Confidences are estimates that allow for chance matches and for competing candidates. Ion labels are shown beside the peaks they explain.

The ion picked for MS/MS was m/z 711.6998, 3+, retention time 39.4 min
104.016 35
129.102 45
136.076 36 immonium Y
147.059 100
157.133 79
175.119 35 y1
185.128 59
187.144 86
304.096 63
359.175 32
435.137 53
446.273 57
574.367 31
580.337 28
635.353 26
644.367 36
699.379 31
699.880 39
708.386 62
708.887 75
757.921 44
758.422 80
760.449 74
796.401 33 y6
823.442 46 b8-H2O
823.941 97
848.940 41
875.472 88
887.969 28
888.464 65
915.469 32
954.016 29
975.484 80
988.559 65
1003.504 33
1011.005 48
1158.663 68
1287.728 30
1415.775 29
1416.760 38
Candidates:
1. KAETRPASYYAVFEMLTR (possible, 60%)
Precursor neutral mass: 2132.078 Da

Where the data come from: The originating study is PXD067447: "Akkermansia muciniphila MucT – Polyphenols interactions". Sampled organism(s): Akkermansia muciniphila ATCC BAA-835. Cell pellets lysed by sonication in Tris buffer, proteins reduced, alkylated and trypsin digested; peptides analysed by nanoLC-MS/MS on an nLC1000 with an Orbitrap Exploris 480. Experimental condition: strain: MucT (ATCC BAA-835); material: cells; medium: basal medium; treatment: vehicle control; time: 12 h. The proteins were cleaved with trypsin. These are HCD spectra acquired on Orbitrap Exploris 480.